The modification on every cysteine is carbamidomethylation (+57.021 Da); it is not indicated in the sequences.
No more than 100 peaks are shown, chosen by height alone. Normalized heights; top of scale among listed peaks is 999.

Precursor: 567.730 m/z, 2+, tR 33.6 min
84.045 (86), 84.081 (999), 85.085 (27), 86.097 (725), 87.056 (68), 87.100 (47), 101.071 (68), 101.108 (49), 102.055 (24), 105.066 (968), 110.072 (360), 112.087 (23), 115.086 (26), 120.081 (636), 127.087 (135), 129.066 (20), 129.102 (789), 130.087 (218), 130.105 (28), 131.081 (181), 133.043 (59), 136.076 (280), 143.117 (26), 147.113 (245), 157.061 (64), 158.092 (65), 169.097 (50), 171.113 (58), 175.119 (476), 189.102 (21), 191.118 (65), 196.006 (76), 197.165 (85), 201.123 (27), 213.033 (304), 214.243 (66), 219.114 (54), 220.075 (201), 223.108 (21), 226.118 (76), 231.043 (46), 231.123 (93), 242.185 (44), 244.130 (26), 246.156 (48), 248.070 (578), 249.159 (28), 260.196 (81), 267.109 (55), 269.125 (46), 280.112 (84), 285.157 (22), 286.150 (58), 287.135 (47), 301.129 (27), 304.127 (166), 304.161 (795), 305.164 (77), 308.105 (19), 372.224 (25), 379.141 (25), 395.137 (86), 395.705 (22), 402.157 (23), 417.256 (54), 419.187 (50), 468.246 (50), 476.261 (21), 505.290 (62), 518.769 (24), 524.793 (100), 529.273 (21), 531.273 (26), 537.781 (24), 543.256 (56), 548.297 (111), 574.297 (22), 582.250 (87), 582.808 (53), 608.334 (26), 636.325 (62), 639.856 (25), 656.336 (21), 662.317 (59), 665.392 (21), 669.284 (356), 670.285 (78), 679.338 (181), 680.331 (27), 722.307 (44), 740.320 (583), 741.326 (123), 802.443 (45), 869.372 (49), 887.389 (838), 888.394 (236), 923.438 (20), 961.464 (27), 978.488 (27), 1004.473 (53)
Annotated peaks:
mz,ion
175.119,y1
304.161,y2
419.187,y3
582.250,y4
669.284,y5
740.320,y6
887.389,y7
248.070,b2
395.137,b3
158.092,y1-NH3
286.150,y2-H2O
287.135,y2-NH3
402.157,y3-NH3
722.307,y6-H2O
869.372,y7-H2O
220.075,a2
379.141,internal-CFA
84.045,immonium E-H2O
102.055,immonium E
112.087,immonium R-NH3
120.081,immonium F
133.043,immonium C(cam)
136.076,immonium Y
305.164,y2 13C
670.285,y5 13C
741.326,y6 13C
888.394,y7 13C
Likeliest peptide: SCFASYDER (very strong, 99%)
Mods: only the fixed ones
Matched intensity: 43%
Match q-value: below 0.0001
Source protein: Adenosine deaminase (DPMN_046898, A0A9D4HYM2)
Residues: 345-353
Taxon: Dreissena polymorpha

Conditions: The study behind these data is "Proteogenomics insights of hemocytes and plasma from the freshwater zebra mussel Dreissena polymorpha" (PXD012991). Origin (species): Dreissena polymorpha. The proteins were cleaved with trypsin. The peptides were measured on Q Exactive.